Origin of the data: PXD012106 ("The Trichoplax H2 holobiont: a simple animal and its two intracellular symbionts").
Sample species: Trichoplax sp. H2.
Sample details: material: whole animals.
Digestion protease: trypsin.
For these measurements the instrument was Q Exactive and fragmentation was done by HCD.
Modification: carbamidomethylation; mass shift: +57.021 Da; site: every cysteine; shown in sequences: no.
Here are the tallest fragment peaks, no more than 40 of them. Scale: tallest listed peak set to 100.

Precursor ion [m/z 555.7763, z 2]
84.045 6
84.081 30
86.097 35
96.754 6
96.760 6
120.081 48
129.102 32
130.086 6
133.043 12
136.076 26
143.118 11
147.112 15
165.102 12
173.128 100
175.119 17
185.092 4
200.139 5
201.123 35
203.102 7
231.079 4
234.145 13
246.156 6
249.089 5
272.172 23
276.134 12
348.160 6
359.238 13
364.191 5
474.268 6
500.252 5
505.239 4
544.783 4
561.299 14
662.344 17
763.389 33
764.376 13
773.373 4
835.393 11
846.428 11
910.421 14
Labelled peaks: immonium L/I at 86.097, a2+ at 173.128, y1+ at 175.119, int TT-H2O at 185.092, b2+ at 201.123, int TT at 203.102, int M[Oxidation]T-H2O at 231.079, y2+ at 246.156, int M[Oxidation]T at 249.089, b3+ at 348.160, y3+ at 359.238, y4+ at 474.268, y5+ at 561.299, y6+ at 662.344, y7+ at 763.389, y8-CH4SO+ at 846.428, y8+ at 910.421
Call: SIM[Oxidation]TTSDIAR 99%
Modified residues: oxidation on M3 | Calculated monoisotopic mass: 1109.5387 Da | Share of listed intensity explained: 51% | Order taken from the database: S1-I2